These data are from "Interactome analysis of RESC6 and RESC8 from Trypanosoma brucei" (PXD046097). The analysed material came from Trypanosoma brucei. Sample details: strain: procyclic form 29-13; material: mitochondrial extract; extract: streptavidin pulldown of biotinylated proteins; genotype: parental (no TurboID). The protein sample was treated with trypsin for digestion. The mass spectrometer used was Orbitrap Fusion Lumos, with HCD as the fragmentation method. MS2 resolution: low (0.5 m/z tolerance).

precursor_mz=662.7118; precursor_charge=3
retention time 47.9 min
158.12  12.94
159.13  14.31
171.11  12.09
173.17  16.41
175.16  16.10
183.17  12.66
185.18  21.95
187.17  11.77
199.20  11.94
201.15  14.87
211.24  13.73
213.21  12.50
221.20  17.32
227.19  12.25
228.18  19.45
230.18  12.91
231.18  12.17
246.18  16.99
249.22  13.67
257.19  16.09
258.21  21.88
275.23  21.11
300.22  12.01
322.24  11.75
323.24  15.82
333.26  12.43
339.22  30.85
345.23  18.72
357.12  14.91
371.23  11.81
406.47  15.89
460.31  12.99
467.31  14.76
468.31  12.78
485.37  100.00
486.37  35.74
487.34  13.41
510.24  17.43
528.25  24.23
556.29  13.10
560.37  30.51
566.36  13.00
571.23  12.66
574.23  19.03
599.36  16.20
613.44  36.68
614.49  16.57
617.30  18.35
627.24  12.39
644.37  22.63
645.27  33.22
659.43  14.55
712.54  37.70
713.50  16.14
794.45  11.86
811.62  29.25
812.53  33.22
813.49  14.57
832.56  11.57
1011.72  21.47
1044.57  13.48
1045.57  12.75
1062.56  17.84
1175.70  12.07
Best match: KTFTYNGYSLVVKPLQK
Match confidence: 0.99
Formula: C94H148N22O25; Theoretical neutral mass: 1985.0986 Da; Precursor error: +7.5 ppm; Share of listed intensity explained: 42%; Cleavages seen: 9 of 16; Protein match: Present in the outer mitochondrial membrane proteome 10 (Tb11.01.4740, Q382L8); Position in protein: 359-375; Neutral mass: 1985.114 Da
Peak annotations:
158.12  12.94 "?"
159.13  14.31 "?"
171.11  12.09 "?"
173.17  16.41 "?"
175.16  16.10 "?"
183.17  12.66 "?"
185.18  21.95 "?"
187.17  11.77 "?"
199.20  11.94 "?"
201.15  14.87 "?"
211.24  13.73 "?"
213.21  12.50 "b2-NH3"
221.20  17.32 "?"
227.19  12.25 "?"
228.18  19.45 "?"
230.18  12.91 "b2"
231.18  12.17 "?"
246.18  16.99 "?"
249.22  13.67 "?"
257.19  16.09 "y2-H2O"
258.21  21.88 "y2-NH3"
275.23  21.11 "y2"
300.22  12.01 "?"
322.24  11.75 "?"
323.24  15.82 "?"
333.26  12.43 "?"
339.22  30.85 "?"
345.23  18.72 "?"
357.12  14.91 "?"
371.23  11.81 "?"
406.47  15.89 "?"
460.31  12.99 "b4-H2O"
467.31  14.76 "y4-H2O"
468.31  12.78 "?"
485.37  100.00 "y4"
486.37  35.74 "y4 M+1"
487.34  13.41 "?"
510.24  17.43 "?"
528.25  24.23 "?"
556.29  13.10 "?"
560.37  30.51 "?"
566.36  13.00 "?"
571.23  12.66 "?"
574.23  19.03 "?"
599.36  16.20 "?"
613.44  36.68 "y5"
614.49  16.57 "y5 M+1"
617.30  18.35 "?"
627.24  12.39 "?"
644.37  22.63 "?"
645.27  33.22 "?"
659.43  14.55 "?"
712.54  37.70 "y6"
713.50  16.14 "y6 M+1"
794.45  11.86 "b7-H2O"
811.62  29.25 "y7"
812.53  33.22 "b7"
813.49  14.57 "b7 M+1"
832.56  11.57 "?"
1011.72  21.47 "y9"
1044.57  13.48 "b9-H2O"
1045.57  12.75 "?"
1062.56  17.84 "b9"
1175.70  12.07 "b10"